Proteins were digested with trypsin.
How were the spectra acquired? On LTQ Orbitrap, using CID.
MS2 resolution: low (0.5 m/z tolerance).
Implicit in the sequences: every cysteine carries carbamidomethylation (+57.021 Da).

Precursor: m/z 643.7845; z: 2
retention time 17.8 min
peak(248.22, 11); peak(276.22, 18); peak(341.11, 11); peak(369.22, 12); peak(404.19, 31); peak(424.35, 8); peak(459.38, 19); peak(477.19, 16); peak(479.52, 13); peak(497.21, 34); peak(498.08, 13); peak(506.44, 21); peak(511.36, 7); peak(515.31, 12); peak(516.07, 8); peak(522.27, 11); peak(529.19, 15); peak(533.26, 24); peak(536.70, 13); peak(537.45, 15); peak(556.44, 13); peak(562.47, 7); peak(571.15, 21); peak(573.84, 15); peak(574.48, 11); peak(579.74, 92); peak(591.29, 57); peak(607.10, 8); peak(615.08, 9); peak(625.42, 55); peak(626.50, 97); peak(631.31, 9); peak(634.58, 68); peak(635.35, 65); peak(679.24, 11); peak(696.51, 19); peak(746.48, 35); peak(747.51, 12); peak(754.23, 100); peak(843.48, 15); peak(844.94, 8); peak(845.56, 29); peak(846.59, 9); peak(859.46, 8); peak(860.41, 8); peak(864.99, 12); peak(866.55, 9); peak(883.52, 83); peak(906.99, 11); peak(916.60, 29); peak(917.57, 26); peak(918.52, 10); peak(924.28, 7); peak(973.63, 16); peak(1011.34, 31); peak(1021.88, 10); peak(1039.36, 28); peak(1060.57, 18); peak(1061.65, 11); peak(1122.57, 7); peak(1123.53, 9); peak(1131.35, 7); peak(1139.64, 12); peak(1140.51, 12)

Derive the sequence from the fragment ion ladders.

A neutral mass of 1285.554 Da follows from the precursor at m/z 643.7845 with charge 2+.

Reading from the C-terminal end, the y series starts at water plus a proton (19.018):
y ion 477.19: +458.17 = residues left unassigned
y ion 591.29: +114.10 = N
y ion 754.23: +162.94 = Y
y ion 883.52: +129.29 = E
y ion 1011.34: +127.82 = K/Q
Final y -> MH+: 275.22 = perhaps C(+57.02) + D, or F + K/Q, or K/Q + M(+15.99) (order unknown)

Start at 1.007 (a proton) and follow the b series from the N-terminus:
b ion 276.22: +275.21 = perhaps C(+57.02) + D, or F + K/Q, or K/Q + M(+15.99) (order unknown)
b ion 404.19: +127.97 = K/Q
b ion 533.26: +129.07 = E
b ion 924.28: +391.02 = residues left unassigned
b ion 1039.36: +115.08 = D
b ion 1140.51: +101.15 = T
Gap between the last b ion and the whole peptide (MH+, less water): 128.04 = K/Q

The complement of y 477.19 lies 113.90 from b 924.28: N

The steps fix [gap 275.21](K/Q)EYNNDT(K/Q), where a mass stands for residues that they leave open.

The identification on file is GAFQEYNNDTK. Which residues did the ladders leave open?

The gap of 275.21 is GAF, calculated 275.127.
Its calculated mass is 1285.557 Da, and the precursor gives 1285.554.

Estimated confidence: 99%
Matched peaks: 477.19 -> y4, 591.29 -> y5, 754.23 -> y6, 883.52 -> y7, 1011.34 -> y8, 506.44 -> y8++, 579.74 -> y9++, 276.22 -> b3, 404.19 -> b4, 533.26 -> b5, 924.28 -> b8, 1039.36 -> b9, 1140.51 -> b10, 515.31 -> b5-H2O, 679.24 -> b6-NH3, 1122.57 -> b10-H2O, 1123.53 -> b10-NH3, 248.22 -> y2 or a3, 634.58 -> p-H2O++